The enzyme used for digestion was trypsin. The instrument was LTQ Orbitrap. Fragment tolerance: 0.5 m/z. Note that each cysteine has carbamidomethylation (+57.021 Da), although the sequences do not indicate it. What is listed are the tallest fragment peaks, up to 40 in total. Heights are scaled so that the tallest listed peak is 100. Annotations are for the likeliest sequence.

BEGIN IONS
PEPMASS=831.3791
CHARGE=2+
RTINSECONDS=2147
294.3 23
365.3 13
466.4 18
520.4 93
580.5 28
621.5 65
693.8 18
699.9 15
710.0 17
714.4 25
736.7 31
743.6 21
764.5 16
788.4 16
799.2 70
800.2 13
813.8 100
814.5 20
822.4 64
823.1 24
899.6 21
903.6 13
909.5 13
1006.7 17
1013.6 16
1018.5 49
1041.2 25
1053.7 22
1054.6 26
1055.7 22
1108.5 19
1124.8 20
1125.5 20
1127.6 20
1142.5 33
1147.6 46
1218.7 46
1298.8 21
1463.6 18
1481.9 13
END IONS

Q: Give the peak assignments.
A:
y2+ +LR[+6.0201]	294.3
y3+ +A	365.3
y4+ +T	466.4
y5+ +N	580.5
y6+ +Y	743.6
y7+ +C	903.6
y8+ +D	1018.5
y9+ +E	1147.6
y10+ +A	1218.7
y12++ +AE	710.0
b14+	1481.9
b14-H2O+	1463.6
prec-H2O++	822.4

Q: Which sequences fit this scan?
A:
#1 GSVAEAEDCYNTALR[+6.0201] 0.99

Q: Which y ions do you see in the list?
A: y2, y3, y4, y5, y6, y7, y8, y9, y10 and y12.

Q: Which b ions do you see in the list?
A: b14.

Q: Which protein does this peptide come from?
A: UDP-N-acetylglucosamine--peptide N-acetylglucosaminyltransferase 110 kDa subunit (Ogt, Q8CGY8), residues 307 to 321.